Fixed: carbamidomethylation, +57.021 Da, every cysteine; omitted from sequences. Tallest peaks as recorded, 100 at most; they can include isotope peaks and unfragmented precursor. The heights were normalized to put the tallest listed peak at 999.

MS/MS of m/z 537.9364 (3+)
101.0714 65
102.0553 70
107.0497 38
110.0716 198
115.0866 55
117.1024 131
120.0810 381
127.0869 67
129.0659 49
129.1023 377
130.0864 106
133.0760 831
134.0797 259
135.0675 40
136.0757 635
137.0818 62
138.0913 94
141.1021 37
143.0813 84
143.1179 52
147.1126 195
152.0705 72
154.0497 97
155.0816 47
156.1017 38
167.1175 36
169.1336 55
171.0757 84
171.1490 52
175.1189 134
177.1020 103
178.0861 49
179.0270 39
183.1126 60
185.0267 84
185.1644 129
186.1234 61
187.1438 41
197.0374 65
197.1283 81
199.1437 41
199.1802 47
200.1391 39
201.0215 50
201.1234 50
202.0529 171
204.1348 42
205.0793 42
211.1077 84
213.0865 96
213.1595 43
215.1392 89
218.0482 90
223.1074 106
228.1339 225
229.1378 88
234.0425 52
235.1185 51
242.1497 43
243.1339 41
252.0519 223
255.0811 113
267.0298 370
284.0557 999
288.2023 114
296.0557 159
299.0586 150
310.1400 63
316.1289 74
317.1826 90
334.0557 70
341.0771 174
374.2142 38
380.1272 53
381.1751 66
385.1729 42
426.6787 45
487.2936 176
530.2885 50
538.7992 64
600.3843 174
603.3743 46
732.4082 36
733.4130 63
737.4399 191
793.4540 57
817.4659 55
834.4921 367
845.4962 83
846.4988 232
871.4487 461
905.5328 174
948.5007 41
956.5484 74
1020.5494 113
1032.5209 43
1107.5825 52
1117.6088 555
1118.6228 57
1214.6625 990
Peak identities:
- 175.1189: y1 +R
- 374.2142: y3 +QA
- 487.2936: y4 +L
- 600.3843: y5 +L
- 737.4399: y6 +H
- 834.4921: y7 +P
- 905.5328: y8 +A
- 1020.5494: y9 +D
- 1117.6088: y10 +P
- 1214.6625: y11 +P
- 817.4659: y7-NH3
- 380.1272: b3-H2O
- 223.1074: a2
- 310.1400: int PPD
- 381.1751: int PPDA
- 101.0714: Q immonium
- 110.0716: H immonium
- 136.0757: Y immonium
Best match: YSM[Oxidation]PPDAPHLLQAR
Confidence: 99%
Runners-up: -
Chemical formula: C71H110N20O21S
Calculated monoisotopic mass: 1610.7875 Da
Precursor error: -0.1 ppm
Protein: Nebulin isoform X1 (neb, A0AC58GGB3)
Residues: 756-769
Taxon: Danio rerio
Order taken from the database: Y1-M3, Q12-A13

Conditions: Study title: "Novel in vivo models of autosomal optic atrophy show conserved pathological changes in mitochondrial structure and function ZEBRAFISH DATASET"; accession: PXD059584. Species: Danio rerio. The digesting enzyme was trypsin. The data come from Q Exactive. Where isotope peaks gave a fragment's charge, it was converted to its singly charged m/z.